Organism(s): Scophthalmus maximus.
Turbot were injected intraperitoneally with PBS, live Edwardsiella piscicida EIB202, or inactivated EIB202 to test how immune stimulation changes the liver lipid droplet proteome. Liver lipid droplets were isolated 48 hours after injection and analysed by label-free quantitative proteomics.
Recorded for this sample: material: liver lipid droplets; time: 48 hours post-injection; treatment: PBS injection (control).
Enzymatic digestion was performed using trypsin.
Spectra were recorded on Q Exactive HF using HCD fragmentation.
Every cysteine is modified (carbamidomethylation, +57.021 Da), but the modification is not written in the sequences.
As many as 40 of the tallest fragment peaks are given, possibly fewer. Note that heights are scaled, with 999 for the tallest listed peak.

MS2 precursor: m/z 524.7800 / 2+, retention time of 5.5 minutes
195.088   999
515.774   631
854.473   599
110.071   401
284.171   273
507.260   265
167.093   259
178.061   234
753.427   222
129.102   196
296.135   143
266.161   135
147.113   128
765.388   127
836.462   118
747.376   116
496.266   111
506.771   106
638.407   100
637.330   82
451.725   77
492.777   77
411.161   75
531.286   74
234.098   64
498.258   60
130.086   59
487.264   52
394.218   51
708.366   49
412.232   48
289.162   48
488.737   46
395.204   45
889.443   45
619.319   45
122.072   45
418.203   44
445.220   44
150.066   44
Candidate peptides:
1) GHTDLLQHK (prob. 0.99)
Molecular formula: C45H73N15O14
Theoretical neutral mass: 1047.5461 Da
Error: -0.7 ppm
Bonds covered: 7 of 8
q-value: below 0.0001
Order taken from the database: none
Peak identities: [(110.071, "immonium H"), (129.102, "y(1)-H2O"), (130.086, "y(1)-NH3"), (147.113, "y(1)"), (167.093, "a(2)"), (195.088, "b(2)"), (266.161, "y(2)-H2O"), (284.171, "y(2)"), (296.135, "b(3)"), (394.218, "y(3)-H2O"), (395.204, "y(3)-NH3"), (411.161, "b(4)"), (412.232, "y(3)"), (451.725, "b(8)^2"), (487.264, "y(8)-H2O^2"), (496.266, "y(8)^2"), (515.774, "precursor-H2O^2"), (619.319, "b(6)-H2O"), (637.330, "b(6)"), (747.376, "b(7)-H2O"), (753.427, "y(6)"), (765.388, "b(7)"), (836.462, "y(7)-H2O"), (854.473, "y(7)")]